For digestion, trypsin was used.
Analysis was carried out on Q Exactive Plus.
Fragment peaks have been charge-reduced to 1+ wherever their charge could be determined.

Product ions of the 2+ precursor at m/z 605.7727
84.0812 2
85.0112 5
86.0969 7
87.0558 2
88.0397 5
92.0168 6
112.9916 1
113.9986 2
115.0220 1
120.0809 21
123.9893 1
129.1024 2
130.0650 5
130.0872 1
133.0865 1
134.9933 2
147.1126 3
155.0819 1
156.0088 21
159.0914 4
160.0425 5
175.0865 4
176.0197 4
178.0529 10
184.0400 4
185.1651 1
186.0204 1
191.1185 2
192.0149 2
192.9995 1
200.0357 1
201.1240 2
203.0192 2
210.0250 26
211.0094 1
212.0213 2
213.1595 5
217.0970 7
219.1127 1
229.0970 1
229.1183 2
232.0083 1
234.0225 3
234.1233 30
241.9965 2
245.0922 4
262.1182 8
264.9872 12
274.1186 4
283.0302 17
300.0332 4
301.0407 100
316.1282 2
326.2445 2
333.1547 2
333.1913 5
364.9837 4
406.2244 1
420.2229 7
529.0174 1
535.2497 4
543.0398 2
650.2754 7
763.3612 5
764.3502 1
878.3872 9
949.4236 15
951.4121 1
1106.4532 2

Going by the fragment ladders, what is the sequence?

The precursor is at m/z 605.7727, its charge is 2+, and its neutral mass is 1209.531 Da.

y series (read from the C-terminus; start 19.018, water plus a proton):
y1 147.1126: +128.0948 = K
y2 333.1913: +186.0787 = W
y3 420.2229: +87.0316 = S
y4 535.2497: +115.0268 = D
y5 650.2754: +115.0257 = D
y6 763.3612: +113.0858 = L/I
y7 878.3872: +115.0260 = D
y8 949.4236: +71.0364 = A
What is left from the last y ion to MH+: 261.11 = a gap that fits F + N (order open)

b series, read from the N-terminus, beginning at a proton (1.007):
b2 262.1182: +261.1109 = a gap that fits F + N (order open)
b3 333.1547: +71.0365 = A

Putting the steps together: (261.1109 Da)ADLDDSWK. This is not a full sequence. Read L as L or I.

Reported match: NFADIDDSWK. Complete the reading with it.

261.1109: NF, 261.111 by calculation
Total: 1209.530 Da calculated, 1209.531 Da from the precursor.

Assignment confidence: 99%
Labelled peaks: a2 234.1233; imm F 120.0809; y8 949.4236; y7 878.3872; b2 262.1182; imm L/I 86.0969; y5 650.2754; y3 420.2229; y2 333.1913; imm D 88.0397; y6 763.3612; y4 535.2497; imm W 159.0914; b2-NH3 245.0922; y1 147.1126; b3 333.1547; y1-H2O 129.1024; imm K-NH3 84.0812; b3-NH3 316.1282; a1 87.0558; y1-NH3 130.0872